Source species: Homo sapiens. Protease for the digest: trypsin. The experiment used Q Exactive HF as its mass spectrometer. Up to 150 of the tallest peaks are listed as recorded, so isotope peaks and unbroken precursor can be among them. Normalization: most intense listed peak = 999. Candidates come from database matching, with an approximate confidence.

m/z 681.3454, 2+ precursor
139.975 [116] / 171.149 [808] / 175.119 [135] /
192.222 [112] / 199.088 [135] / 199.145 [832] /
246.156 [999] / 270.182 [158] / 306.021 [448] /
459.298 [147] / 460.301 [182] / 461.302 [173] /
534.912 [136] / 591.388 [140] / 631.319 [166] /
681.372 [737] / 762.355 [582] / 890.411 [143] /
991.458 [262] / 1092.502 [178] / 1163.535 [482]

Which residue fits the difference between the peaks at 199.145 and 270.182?
gap=71.037; residue=alanine (A); residue mass=71.037

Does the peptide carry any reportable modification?
No, none to report.

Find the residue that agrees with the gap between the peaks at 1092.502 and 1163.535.
With a residue mass of 71.037, alanine (A) matches the gap of 71.033.

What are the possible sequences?
VVATTQMQAADAR [almost certain]

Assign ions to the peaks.
- 171.149: a2
- 175.119: y1
- 199.145: b2
- 246.156: y2
- 270.182: b3
- 631.319: y6
- 762.355: y7
- 890.411: y8
- 991.458: y9
- 1092.502: y10
- 1163.535: y11

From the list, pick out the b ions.
b2 and b3.

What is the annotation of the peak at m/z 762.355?
The ion y7 accounts for m/z 762.355: the last 7 residues (MQAADAR), charge 1+.

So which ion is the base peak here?
m/z 246.156 is identified as y2, representing the last 2 residues (AR), charge 1+.